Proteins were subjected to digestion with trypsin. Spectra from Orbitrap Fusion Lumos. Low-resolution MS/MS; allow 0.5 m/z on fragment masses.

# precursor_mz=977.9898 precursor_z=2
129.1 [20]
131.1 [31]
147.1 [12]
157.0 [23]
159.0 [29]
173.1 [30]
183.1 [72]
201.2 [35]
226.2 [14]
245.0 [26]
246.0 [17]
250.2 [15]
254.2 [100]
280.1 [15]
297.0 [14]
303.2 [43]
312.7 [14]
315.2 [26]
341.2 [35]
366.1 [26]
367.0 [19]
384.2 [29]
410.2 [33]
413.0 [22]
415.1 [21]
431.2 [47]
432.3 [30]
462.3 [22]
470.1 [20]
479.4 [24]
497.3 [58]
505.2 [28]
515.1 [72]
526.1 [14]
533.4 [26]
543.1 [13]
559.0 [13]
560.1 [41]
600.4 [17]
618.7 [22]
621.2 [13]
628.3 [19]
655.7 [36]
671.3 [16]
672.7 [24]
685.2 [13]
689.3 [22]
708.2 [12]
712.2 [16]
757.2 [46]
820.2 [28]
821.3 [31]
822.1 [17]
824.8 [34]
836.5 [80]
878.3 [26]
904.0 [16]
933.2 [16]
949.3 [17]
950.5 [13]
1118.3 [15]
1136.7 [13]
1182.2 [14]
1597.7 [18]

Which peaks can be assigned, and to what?
147.1 (y1); 303.2 (y2); 431.2 (y3); 560.1 (y4); 689.3 (y5); 836.5 (y6); 949.3 (y7); 655.7 (y11++); 878.3 (y16++); 201.2 (b2); 533.4 (b6); 820.2 (b9); 129.1 (y1-H2O); 671.3 (y5-H2O); 183.1 (b2-H2O); 254.2 (b3-H2O); 341.2 (b4-H2O); 515.1 (b6-H2O); 628.3 (b7-H2O); 173.1 (a2); 505.2 (a6); 950.5 (y7 iso1)

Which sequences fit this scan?
LSASSSISSADLFEEQRK
Confidence in the match: 0.99

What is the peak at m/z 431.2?
m/z 431.2 corresponds to y3, i.e. the last 3 residues (QRK), charge 1+.

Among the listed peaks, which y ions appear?
y1, y2, y3, y4, y5, y6, y7, y11 and y16.

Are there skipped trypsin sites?
1 in total, after R17.